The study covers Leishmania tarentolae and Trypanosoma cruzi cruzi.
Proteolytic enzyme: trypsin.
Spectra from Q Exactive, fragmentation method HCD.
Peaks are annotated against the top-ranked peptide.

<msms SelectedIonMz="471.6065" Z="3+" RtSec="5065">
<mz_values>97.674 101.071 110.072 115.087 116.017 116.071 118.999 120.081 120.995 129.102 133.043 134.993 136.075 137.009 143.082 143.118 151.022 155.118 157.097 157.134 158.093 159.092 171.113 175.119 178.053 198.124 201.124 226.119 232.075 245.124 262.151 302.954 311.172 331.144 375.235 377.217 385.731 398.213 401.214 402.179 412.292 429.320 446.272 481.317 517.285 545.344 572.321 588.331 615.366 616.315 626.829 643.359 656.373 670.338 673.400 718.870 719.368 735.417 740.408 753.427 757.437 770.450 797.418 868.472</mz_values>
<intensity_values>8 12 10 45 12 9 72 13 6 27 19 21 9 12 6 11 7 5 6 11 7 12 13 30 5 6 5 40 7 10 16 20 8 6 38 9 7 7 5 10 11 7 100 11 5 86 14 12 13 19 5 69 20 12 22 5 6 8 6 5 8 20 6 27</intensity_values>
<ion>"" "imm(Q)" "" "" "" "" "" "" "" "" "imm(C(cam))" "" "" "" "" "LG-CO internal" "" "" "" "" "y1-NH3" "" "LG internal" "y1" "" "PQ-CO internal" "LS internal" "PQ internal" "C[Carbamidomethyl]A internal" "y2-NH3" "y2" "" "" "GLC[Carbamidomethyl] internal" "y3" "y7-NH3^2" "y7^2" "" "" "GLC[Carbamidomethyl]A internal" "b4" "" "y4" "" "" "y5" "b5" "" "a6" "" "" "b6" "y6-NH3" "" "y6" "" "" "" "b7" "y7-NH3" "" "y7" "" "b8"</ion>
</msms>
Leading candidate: KLGLC[Carbamidomethyl]APQVALSR
Posterior probability: 99%
Modifications: carbamidomethylation on C5 | Elemental formula: C61H109N19O17S | Mass error: +0.5 ppm | Explained intensity: 59% | Protein's organism: Leishmania tarentolae | Neutral mass: 1411.798 Da